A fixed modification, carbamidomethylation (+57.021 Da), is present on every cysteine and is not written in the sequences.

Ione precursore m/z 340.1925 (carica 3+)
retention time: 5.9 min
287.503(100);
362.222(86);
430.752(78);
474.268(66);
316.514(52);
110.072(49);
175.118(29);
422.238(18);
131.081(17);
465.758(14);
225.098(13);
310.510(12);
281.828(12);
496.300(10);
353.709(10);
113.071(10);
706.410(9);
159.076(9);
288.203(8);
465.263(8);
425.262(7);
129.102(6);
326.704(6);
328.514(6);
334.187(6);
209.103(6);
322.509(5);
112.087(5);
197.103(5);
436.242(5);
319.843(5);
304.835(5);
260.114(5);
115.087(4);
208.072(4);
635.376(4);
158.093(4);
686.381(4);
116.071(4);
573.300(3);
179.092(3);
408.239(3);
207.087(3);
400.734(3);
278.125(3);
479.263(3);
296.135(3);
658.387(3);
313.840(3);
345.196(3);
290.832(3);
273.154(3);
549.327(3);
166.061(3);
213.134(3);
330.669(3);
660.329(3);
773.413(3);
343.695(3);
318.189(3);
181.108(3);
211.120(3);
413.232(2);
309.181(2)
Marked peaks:
* 110.072 = imm. H
* 112.087 = imm. R-NH3
* 131.081 = a2
* 158.093 = y1-NH3
* 159.076 = b2
* 175.118 = y1
* 181.108 = internal-HA-CO
* 197.103 = internal-SH-CO
* 207.087 = internal-SH-H2O
* 209.103 = internal-HA
* 213.134 = y3²⁺
* 225.098 = internal-SH
* 278.125 = b3-H2O
* 287.503 = y7³⁺
* 288.203 = y2
* 296.135 = b3
* 316.514 = y8³⁺
* 318.189 = y5-NH3²⁺
* 326.704 = y5²⁺
* 334.187 = parent-H2O³⁺
* 353.709 = y6-NH3²⁺
* 362.222 = y6²⁺
* 408.239 = y3-NH3
* 422.238 = y7-NH3²⁺
* 425.262 = y3
* 430.752 = y7²⁺
* 436.242 = internal-HARA
* 465.263 = y8-H2O²⁺
* 465.758 = y8-NH3²⁺
* 474.268 = y8²⁺
* 496.300 = y4
* 635.376 = y5-NH3
* 706.410 = y6-NH3
Candidates:
1. ASHARAHLR 0.99
Mods: none
Elemental formula: C42H71N19O11
Calculated monoisotopic mass: 1017.5580 Da
Error: -2.3 ppm
Intensity explained: 83%
Backbone bonds with an ion: 8 of 8
Organism: Homo sapiens
Residues the ladder does not order: none

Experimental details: Origin (species): Homo sapiens. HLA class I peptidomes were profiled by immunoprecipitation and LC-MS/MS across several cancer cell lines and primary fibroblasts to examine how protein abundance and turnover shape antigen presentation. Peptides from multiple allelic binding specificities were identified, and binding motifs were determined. Sample conditions: strain: HCC1143; material: cells; extract: HLA class I bound peptides (immunoprecipitation); method: Q Exactive. Fragment ions were generated by HCD.